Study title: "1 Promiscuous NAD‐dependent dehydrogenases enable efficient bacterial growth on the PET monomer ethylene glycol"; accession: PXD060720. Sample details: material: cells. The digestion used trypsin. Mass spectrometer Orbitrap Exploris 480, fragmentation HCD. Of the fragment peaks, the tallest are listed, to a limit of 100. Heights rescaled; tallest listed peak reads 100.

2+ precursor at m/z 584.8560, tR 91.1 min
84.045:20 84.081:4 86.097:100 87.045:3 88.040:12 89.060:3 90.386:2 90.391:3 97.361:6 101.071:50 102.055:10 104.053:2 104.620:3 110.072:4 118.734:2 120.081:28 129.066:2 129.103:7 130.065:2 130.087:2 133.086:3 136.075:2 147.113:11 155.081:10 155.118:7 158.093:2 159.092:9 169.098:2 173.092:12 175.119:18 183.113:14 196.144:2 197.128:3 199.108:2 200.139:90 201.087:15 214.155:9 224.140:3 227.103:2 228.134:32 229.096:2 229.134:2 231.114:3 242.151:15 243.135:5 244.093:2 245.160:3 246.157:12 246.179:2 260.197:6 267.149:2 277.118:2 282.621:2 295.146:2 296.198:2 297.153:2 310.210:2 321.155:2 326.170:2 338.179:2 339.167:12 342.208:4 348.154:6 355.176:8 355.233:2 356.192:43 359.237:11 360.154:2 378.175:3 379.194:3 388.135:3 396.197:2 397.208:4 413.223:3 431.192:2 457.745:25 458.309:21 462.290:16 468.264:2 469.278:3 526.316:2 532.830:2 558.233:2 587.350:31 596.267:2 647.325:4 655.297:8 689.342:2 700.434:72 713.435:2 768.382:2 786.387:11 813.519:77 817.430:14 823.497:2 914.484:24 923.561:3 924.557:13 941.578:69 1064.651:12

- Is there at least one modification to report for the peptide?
  No reportable modification.

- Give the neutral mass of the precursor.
  It is 1167.697 Da, since (m/z − 1.00728) × 2 gives that value.

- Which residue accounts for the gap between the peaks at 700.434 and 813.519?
  Gap of 113.085 observed, consistent with residue mass 113.084 for leucine or isoleucine (L/I).

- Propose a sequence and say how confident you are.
  NLQILEVLAR, probability 99%

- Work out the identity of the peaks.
  y_1 +R	175.119
y_2 +A	246.157
y_3 +L	359.237
y_4 +V	458.309
y_5 +E	587.350
y_6 +L	700.434
y_7 +I	813.519
y_8 +Q	941.578
b_2 +NL	228.134
b_3 +Q	356.192
b_4 +I	469.278
b_8	923.561
y_1-NH3	158.093
y_8-NH3	924.557
y_8-H2O²⁺	462.290
b_3-H2O	338.179
b_3-NH3	339.167
a_2	200.139
int(LQ-CO)	214.155
int(LQ)	242.151
int(LE)	243.135
int(LQI)	355.233
immonium E-H2O	84.045
immonium L/I	86.097
immonium Q	101.071
immonium E	102.055
Further peaks fit a co-eluting peptide: AEFFTELPGIEEEIK/3 at m/z 584.63, with y_1 147.113, b_2 201.087, y_2 260.197, b_3 348.154, b_5 596.267, y_5 647.325, y_7 817.430, y_8 914.484